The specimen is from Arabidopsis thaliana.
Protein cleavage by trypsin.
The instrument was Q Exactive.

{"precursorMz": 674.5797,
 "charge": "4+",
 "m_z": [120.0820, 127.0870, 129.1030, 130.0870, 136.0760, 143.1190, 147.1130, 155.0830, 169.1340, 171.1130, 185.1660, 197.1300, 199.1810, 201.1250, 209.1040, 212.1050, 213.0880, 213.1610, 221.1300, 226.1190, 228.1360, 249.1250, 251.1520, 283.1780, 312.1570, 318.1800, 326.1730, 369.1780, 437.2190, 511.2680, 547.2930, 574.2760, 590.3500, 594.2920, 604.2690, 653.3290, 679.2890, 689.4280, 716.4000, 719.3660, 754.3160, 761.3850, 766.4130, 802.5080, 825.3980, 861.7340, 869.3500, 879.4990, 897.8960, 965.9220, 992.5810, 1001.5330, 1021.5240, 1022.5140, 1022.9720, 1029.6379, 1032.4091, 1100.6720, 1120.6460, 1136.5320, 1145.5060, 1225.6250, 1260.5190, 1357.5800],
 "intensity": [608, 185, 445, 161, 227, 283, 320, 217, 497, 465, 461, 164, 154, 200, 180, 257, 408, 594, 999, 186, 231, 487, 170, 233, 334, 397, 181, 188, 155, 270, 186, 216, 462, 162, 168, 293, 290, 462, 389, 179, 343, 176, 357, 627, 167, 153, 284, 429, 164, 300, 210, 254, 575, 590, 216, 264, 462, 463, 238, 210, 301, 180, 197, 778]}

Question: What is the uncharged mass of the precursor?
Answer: Multiplying (m/z − 1.00728) by 4 gives a neutral mass of 2694.290 Da.

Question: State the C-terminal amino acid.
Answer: Lysine, i.e. K.

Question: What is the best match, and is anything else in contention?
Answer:
1) LGGPVDILHLDAHPDIYDC(cam)FEGNK (0.99)

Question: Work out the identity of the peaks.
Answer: 120.0820 = imm(F); 129.1030 = y1-18; 130.0870 = y1-17; 136.0760 = imm(Y); 143.1190 = a2; 147.1130 = y1; 171.1130 = b2; 212.1050 = internal-GGP; 228.1360 = b3; 312.1570 = internal-PVD; 318.1800 = y3; 326.1730 = internal-PDI; 369.1780 = internal-GPVD; 437.2190 = internal-HLDA; 594.2920 = y5; 679.2890 = y11^2+; 754.3160 = y6; 869.3500 = y7; 965.9220 = y16^2+; 1032.4091 = y8; 1136.5320 = y19^2+; 1145.5060 = y9; 1260.5190 = y10; 1357.5800 = y11

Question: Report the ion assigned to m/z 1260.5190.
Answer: The m/z 1260.5190 peak is y10, meaning the last 10 residues (DIYDCFEGNK), charge 1+.

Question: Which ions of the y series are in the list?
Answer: y1, y3, y5, y6, y7, y8, y9, y10, y11, y16 and y19.